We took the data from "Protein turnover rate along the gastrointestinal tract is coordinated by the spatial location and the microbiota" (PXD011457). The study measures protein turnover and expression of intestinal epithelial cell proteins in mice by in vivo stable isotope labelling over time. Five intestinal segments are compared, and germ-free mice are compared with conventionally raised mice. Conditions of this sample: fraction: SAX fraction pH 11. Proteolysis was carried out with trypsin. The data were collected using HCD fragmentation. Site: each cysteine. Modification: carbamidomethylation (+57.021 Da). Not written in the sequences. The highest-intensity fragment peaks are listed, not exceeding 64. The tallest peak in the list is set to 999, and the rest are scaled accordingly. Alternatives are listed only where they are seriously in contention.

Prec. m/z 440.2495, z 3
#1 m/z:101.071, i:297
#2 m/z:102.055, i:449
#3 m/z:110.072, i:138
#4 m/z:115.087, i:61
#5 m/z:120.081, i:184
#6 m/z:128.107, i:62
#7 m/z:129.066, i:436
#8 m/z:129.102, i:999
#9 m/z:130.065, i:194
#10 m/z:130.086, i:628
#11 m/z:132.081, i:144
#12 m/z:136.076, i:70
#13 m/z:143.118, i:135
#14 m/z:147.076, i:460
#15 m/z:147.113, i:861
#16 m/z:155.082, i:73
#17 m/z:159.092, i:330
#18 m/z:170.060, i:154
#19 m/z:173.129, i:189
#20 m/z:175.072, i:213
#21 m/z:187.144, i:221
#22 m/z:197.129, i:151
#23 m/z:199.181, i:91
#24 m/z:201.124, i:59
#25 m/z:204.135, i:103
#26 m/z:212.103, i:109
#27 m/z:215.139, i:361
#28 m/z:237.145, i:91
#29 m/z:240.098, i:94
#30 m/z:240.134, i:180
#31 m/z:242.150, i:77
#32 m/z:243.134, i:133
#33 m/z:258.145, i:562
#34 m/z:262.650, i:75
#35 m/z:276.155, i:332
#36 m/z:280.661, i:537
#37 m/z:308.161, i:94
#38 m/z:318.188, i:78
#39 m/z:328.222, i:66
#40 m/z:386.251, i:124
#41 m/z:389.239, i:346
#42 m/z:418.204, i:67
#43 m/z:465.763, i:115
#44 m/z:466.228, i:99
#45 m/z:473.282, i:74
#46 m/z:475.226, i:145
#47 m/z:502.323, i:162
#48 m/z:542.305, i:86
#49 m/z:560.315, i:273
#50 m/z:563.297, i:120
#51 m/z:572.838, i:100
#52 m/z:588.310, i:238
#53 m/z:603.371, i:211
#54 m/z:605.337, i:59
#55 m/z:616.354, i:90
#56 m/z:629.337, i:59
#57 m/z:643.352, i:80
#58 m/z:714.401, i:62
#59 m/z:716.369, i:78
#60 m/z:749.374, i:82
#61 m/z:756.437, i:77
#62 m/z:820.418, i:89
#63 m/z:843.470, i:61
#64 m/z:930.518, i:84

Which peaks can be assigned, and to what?
y1 +K	147.113
y2 +E	276.155
y3 +L	389.239
y4 +L	502.323
y5 +T	603.371
y10^2+	572.838
y11^2+ +S	616.354
b2 +SS	175.072
b4 +SR	418.204
b5 +G	475.226
b6 +I	588.310
b7 +Q	716.369
y1-18	129.102
y1-17	130.086
y2-18	258.145
y6-17	714.401
a2	147.076
a6	560.315
TLL internal	328.222
imm Q	101.071
imm E	102.055

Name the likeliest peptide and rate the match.
SSSRGIQTLLEK - very strong, 99%

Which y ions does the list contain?
y1, y2, y3, y4, y5, y10 and y11.

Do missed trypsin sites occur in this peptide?
Uncut after R4; total 1.